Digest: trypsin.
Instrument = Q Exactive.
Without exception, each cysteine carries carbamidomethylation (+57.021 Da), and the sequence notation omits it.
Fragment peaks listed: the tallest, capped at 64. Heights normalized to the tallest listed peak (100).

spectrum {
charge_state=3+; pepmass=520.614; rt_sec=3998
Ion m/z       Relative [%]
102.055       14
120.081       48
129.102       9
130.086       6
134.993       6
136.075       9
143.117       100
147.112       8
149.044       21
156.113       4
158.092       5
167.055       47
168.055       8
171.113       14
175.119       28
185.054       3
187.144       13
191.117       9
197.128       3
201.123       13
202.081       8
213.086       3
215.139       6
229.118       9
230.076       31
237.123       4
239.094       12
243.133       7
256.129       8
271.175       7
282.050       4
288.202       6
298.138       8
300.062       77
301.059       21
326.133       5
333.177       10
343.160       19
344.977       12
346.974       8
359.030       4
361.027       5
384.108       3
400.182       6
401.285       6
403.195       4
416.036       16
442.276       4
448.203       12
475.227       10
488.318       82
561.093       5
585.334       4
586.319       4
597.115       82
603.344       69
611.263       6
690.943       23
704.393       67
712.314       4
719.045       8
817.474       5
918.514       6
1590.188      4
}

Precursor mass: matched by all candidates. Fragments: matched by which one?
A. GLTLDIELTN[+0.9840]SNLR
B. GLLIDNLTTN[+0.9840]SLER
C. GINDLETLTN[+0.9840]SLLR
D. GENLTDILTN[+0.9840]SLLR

C
Count the b and y ions that match: 3 for A, 2 for B, 10 for C and 7 for D.

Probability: 0.99
Ions assigned: 102.06 immonium E, 143.12 a2, 158.09 y1-NH3, 171.11 b2, 175.12 y1, 271.18 y2-NH3, 288.20 y2, 343.16 int. IND, 400.18 b4, 401.29 y3, 488.32 y4, 585.33 y5-H2O, 586.32 y5-NH3, 603.34 y5, 704.39 y6, 817.47 y7, 918.51 y8